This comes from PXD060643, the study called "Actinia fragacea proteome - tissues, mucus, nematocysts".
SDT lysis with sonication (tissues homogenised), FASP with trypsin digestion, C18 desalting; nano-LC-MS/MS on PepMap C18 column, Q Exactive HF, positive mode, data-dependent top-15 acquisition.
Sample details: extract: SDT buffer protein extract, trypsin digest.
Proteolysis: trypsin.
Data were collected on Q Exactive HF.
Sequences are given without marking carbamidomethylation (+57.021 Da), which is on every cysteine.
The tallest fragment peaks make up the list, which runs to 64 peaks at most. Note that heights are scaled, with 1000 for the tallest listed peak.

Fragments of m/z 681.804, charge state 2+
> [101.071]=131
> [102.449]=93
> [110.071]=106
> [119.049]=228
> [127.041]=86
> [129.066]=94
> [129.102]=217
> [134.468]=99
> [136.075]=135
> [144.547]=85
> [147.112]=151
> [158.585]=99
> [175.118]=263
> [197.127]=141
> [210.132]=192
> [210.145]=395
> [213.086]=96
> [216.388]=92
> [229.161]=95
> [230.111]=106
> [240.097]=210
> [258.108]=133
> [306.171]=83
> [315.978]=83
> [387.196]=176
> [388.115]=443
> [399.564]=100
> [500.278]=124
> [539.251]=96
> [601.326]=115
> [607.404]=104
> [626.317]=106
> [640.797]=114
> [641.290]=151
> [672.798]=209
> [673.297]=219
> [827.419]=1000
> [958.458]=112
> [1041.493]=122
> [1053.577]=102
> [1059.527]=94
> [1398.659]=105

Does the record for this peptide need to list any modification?
Yes, it is modified: oxidation on M3.

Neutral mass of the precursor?
Evaluating 2 × (m/z − 1.00728) gives 1361.593 Da.

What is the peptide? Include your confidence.
QEM[+15.9949]MPETLPDR [0.99]

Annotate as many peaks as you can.
101.07  a1
175.12  y1
213.09  internal-PD
230.11  a2
240.10  b2-H2O
258.11  b2
387.20  y3
388.12  b3-NH3
500.28  y4
601.33  y5
672.80  p-H2O^2+
673.30  p-H2O^2+ isotope
827.42  y7
958.46  y8
1041.49  y9-CH4SO

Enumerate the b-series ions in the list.
b2.

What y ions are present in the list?
y1, y3, y4, y5, y7 and y8.